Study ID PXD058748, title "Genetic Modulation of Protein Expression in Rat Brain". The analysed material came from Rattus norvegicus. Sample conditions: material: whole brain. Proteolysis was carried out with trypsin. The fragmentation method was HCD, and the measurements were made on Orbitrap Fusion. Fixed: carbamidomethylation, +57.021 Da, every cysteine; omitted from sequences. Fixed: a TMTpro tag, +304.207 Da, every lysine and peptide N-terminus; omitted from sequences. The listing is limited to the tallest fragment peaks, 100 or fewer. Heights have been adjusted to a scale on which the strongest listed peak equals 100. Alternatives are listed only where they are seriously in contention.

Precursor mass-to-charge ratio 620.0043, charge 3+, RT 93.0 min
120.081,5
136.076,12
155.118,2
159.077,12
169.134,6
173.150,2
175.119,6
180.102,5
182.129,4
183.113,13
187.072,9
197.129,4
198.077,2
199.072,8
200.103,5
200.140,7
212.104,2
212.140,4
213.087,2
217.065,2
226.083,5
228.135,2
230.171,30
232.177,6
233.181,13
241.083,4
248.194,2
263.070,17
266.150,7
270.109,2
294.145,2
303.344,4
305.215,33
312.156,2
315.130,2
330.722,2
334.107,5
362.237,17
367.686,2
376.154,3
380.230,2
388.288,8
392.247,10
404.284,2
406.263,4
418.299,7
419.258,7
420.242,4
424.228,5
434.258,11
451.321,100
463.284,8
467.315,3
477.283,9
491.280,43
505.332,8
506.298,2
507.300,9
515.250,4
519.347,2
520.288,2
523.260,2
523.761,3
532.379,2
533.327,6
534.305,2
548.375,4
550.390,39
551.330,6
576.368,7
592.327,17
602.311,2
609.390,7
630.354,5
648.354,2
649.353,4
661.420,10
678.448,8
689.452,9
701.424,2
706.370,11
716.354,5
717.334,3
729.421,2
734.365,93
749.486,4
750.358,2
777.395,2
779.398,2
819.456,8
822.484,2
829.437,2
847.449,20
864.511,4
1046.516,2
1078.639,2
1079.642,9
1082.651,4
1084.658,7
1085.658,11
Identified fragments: 451.321 [y1] | 550.390 [y2] | 678.448 [y3] | 749.486 [y4] | 864.511 [y5] | 362.237 [b1] | 491.280 [b2] | 734.365 [b4] | 847.449 [b5] | 532.379 [y2-H2O] | 661.420 [y3-NH3] | 602.311 [b3-H2O] | 716.354 [b4-H2O] | 717.334 [b4-NH3] | 829.437 [b5-H2O] | 463.284 [a2] | 592.327 [a3] | 706.370 [a4] | 819.456 [a5] | 159.077 [int. DA-CO] | 187.072 [int. DA] | 200.103 [int. AQ] | 200.140 [int. NL-CO] | 228.135 [int. NL] | 263.070 [int. M[Oxidation]D] | 315.130 [int. DAQ] | 334.107 [int. M[Oxidation]DA] | 376.154 [int. LM[Oxidation]D] | 305.215 [cleaved tag]
Sequence: GEENLM[Oxidation]DAQVK (confident)
Modified residues: oxidation on M6
Elemental formula: C66[13C]14H134N16[15N]4O27S
Error: +6.0 ppm
Backbone bonds with an ion: 9 of 10
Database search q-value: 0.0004
Precursor neutral mass: 1856.991 Da